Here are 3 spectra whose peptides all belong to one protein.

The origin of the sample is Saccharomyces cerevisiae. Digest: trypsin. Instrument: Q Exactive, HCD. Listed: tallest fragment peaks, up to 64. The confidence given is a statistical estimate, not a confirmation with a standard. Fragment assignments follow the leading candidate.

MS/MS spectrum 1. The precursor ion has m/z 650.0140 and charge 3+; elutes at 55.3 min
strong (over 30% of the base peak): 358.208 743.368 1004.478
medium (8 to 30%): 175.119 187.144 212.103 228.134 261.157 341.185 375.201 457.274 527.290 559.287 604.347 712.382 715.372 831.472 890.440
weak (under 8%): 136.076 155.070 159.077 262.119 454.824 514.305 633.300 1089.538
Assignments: y2 261.157 | y3 358.208 | y4 457.274 | y5 604.347 | y7 831.472 | b4 527.290 | b6 743.368 | b7 890.440 | b8 1004.478 | b9^2 559.287 | y3-NH3 341.185 | a6 715.372 | int PN 212.103 | int NI 228.134 | int FN 262.119 | int FNI 375.201
Peptide candidates:
#1 RQLESEFNINLFVPNK (confident, 99%)

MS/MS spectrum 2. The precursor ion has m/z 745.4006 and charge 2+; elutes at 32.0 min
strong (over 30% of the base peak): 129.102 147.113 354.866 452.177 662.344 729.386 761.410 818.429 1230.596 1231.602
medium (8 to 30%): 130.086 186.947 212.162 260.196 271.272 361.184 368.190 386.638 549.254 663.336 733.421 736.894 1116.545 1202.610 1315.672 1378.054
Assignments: y1 147.113 | y2 260.196 | y8 729.386 | b4 549.254 | b5 662.344 | b6 761.410 | b7 818.429 | b11 1116.545 | b12 1230.596 | y1-H2O 129.102 | y1-NH3 130.086 | y13-H2O 1315.672 | b13-H2O^2 663.336 | a12 1202.610 | p-NH3^2 736.894 | b12+i 1231.602
Peptide candidates:
#1 RFNMIVGPGGSNIK (confident, 99%)

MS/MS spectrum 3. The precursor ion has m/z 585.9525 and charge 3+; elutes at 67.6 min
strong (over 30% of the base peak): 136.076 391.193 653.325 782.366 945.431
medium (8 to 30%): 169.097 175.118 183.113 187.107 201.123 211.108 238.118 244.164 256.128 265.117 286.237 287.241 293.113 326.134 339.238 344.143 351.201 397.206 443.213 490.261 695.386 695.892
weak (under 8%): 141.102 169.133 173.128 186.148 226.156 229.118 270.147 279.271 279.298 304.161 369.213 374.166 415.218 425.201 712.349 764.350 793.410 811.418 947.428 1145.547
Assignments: y1 175.118 | y2 304.161 | y3 391.193 | y4 490.261 | y5 653.325 | y6 782.366 | y7 945.431 | y9 1145.547 | b2 229.118 | b3 344.143 | b4 443.213 | b8 811.418 | y3-NH3 374.166 | y6-H2O 764.350 | b2-H2O 211.108 | b3-H2O 326.134 | b4-H2O 425.201 | b8-H2O 793.410 | a2 201.123 | a4 415.218 | int PA-CO 141.102 | int PA 169.097 | int VS 187.107 | int PAS-H2O 238.118 | int PAS 256.128 | int YE-CO 265.117 | int YE 293.113 | int PASI 369.213 | Y immonium 136.076
Peptide candidates:
#1 EVDVPASIYEYVSER (confident, 99%)

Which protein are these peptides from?
Protein SCP160 (SCP160, P06105).

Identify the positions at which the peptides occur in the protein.
RQLESEFNINLFVPNK (963-978), EVDVPASIYEYVSER (1013-1027), RFNMIVGPGGSNIK (1164-1177).

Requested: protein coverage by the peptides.
The protein has 1222 residues and they cover 45 of them (4%).